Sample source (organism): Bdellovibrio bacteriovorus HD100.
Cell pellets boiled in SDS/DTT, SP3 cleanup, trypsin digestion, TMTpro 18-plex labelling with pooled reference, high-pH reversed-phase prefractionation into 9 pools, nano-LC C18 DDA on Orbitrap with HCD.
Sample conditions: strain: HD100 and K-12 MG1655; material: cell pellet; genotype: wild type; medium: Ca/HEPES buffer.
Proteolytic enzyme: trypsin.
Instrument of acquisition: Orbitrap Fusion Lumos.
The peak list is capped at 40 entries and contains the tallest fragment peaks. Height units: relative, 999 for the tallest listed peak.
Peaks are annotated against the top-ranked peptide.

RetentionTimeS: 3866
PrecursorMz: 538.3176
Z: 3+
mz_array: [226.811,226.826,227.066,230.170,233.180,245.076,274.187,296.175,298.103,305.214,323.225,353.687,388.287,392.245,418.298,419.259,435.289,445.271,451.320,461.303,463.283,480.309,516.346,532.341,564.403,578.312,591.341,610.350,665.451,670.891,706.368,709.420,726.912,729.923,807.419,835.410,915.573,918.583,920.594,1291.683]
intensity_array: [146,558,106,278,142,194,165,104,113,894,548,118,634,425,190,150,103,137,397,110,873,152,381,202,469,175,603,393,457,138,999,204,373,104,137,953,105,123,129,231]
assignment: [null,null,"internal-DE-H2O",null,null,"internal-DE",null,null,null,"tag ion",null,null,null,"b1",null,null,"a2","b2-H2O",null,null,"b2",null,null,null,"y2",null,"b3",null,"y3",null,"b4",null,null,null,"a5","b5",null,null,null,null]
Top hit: (tmtpro)-SAQDELTK(tmtpro)L, 99%
Mods: a TMTpro tag on the N-terminus and a TMTpro tag on K8
Calculated monoisotopic mass: 1611.9329 Da
Error: -1.2 ppm
Intensity explained: 50%
Bond coverage: 7 of 8
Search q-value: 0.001
Protein: Ribosomal RNA small subunit methyltransferase H (rsmH, P62469)
Location: 320-328
Neutral mass: 1611.931 Da